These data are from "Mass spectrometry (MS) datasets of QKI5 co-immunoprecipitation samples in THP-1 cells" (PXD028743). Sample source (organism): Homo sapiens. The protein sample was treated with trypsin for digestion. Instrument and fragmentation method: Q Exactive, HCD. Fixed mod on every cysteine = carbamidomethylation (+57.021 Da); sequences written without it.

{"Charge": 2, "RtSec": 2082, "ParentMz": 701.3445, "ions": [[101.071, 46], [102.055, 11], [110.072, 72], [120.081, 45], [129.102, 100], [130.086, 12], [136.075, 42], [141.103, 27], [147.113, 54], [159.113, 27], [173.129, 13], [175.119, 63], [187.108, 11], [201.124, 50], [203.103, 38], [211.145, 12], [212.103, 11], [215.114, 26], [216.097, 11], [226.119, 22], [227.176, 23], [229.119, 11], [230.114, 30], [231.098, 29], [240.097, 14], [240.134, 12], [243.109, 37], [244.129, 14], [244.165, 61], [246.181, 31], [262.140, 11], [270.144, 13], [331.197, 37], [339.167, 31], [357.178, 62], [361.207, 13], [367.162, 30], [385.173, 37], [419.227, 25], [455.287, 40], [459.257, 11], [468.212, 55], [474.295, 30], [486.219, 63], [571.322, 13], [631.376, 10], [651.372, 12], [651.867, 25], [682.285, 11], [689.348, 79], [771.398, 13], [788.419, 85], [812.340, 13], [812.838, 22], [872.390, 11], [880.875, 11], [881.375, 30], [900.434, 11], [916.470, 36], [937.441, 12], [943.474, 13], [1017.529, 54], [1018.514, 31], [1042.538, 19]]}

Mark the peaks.
imm(Q) 101.071
imm(E) 102.055
y1-18 129.102
y1-17 130.086
y1 147.113
y2 244.165
y3 331.197
a4 357.178
b4-18 367.162
b4 385.173
y4 459.257
b5-18 468.212
b5 486.219
y6 689.348
y7-17 771.398
y7 788.419
y8 916.470
y9 1017.529

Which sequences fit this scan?
[Gln->pyro-Glu]-QSSVTQVTEQSPK 99%